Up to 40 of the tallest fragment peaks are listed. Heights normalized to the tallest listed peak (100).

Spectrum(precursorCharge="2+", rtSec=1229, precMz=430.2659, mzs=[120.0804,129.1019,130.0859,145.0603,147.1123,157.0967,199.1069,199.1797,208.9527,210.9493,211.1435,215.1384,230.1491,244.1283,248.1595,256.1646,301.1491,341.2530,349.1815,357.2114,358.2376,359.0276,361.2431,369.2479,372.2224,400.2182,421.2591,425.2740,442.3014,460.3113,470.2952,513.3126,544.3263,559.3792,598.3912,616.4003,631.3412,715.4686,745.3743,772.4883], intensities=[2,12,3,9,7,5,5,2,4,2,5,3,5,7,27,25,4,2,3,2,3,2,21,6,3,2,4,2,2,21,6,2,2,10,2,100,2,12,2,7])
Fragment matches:
- y1 +K, 147.1123
- y2 +T, 248.1595
- y3 +I, 361.2431
- y4 +V, 460.3113
- y5 +V, 559.3792
- y6 +G, 616.4003
- y7 +V, 715.4686
- y7(2+), 358.2376
- y8 +G, 772.4883
- b2 +SG, 145.0603
- b3 +V, 244.1283
- b4 +G, 301.1491
- b5 +V, 400.2182
- y1-H2O, 129.1019
- y1-NH3, 130.0859
- y2-H2O, 230.1491
- y4-H2O, 442.3014
- y6-H2O, 598.3912
- a5, 372.2224
- precursor-H2O(2+), 421.2591
- int GV, 157.0967
- int IT, 215.1384
- int VGV, 256.1646
- int GVVI, 369.2479
Rank 1: SGVGVVITK
Match probability: 0.99
Modified residues: none; Formula: C38H70N10O12; Calculated mass: 858.5175 Da; Error: -0.3 ppm; Matched intensity: 87%; Backbone bonds with an ion: 8 of 8; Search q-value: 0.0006; Protein: glutamine--tRNA ligase (SS50377_18464, V6LCI5); Location: 80-88; Species: Spironucleus salmonicida; Order not shown by the fragments: none

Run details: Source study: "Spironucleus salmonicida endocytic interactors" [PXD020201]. Sample: Spironucleus salmonicida. Conditions of this sample: extract: native anti-HA co-immunoprecipitation eluate. The proteins were cleaved with trypsin. Which instrument? Orbitrap Fusion Lumos.